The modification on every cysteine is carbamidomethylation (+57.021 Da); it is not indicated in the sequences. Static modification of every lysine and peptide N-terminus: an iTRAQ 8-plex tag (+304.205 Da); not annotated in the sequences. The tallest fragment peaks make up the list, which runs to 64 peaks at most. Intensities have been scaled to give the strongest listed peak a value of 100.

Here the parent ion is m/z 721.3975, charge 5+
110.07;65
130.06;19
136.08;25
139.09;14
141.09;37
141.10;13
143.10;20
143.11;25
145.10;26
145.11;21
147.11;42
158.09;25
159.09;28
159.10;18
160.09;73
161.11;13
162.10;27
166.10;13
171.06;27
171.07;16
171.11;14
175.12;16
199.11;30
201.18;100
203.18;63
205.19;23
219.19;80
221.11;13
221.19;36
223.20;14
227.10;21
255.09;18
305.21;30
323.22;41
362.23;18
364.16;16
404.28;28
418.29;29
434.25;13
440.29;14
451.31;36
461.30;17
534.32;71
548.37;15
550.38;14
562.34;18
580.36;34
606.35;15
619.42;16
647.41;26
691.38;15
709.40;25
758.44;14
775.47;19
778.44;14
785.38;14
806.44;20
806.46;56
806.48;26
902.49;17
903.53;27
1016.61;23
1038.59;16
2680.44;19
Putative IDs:
1. TQIQQLPEHIKEPMWETVPEEK, 90%
Chemical formula: C141[13C]21H260N39[15N]3O47S; Error: -2.0 ppm; Share of listed intensity explained: 32%; Bond coverage: 9 of 21; Source protein: Small ribosomal subunit protein uS10m (Mrps10, Q80ZK0); Order taken from the database: T1-Q2, P7-V18
Peak assignments: imm(H) at 110.07, imm(W) at 159.09, intact tag at 305.21, int. PEH at 364.16, y1 at 451.31, b2 at 534.32, y2-H2O at 562.34, y2 at 580.36, a3 at 619.42, b3 at 647.41, y3-H2O at 691.38, y3 at 709.40, b4-NH3 at 758.44, b4 at 775.47, y4 at 806.46, b5 at 903.53, b6 at 1016.61, int. PEHIKE at 1038.59, b17-H2O at 2680.44

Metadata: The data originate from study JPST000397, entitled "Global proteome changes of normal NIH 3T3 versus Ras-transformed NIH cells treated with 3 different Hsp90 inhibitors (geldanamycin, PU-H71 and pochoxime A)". Source species: Mus musculus. An isogenic pair of normal and Ras-transformed NIH-3T3 mouse fibroblasts was used to test how three chemically different Hsp90 inhibitors (geldanamycin, PU-H71, pochoxime A) change the proteome, and whether transformed cells are more sensitive. Cells were treated at IC25 doses or with DMSO for 24 h, and the eight conditions were multiplexed with iTRAQ 8-plex in three biological experiments, each fractionated before LC-MS/MS. Sample conditions: material: cultured fibroblast cells; time: 24 h treatment; medium: DMEM with 10% fetal bovine serum; mixed in run: normal NIH-3T3 and Ras-transformed NIH-3T3 cells treated with vehicle (DMSO), geldanamycin, PU-H71 or pochoxime A. The enzyme used for digestion was trypsin. MS used: TripleTOF 5600.